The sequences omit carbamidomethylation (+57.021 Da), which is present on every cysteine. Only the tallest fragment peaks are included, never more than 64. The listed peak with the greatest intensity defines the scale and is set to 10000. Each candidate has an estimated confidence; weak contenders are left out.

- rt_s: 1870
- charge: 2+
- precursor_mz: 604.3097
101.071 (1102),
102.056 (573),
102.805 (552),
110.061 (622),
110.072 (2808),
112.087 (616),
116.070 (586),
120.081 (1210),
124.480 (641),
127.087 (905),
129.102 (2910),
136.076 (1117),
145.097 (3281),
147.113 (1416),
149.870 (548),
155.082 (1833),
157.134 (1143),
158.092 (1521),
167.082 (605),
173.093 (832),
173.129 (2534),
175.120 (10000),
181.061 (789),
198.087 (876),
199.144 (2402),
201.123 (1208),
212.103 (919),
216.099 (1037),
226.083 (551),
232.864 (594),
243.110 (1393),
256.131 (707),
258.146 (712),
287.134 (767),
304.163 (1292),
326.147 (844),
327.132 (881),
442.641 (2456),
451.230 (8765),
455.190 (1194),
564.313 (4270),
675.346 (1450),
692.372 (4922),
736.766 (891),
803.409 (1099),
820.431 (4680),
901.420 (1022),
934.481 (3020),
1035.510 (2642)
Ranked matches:
1) ATTNQQIFER: confident
Formula: C51H82N16O18
Bonds covered: 8 of 9
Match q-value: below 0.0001
Measured neutral mass: 1206.605 Da
Stretches of unproven order: A1-T2
Fragment ions:
| m/z | ion |
|---|---|
| 101.071 | Q immonium |
| 102.056 | E immonium |
| 112.087 | R-NH3 immonium |
| 120.081 | F immonium |
| 145.097 | a2 |
| 155.082 | b2-H2O |
| 158.092 | y1-NH3 |
| 173.093 | b2 |
| 175.120 | y1 |
| 198.087 | int TN-H2O |
| 216.099 | int TN |
| 243.110 | int NQ |
| 256.131 | b3-H2O |
| 287.134 | y2-NH3 |
| 304.163 | y2 |
| 451.230 | y3 |
| 564.313 | y4 |
| 675.346 | y5-NH3 |
| 692.372 | y5 |
| 803.409 | y6-NH3 |
| 820.431 | y6 |
| 934.481 | y7 |
| 1035.510 | y8 |

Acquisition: Experimental condition: material: cell pellet. Cleavage enzyme: trypsin. The instrument was Q Exactive.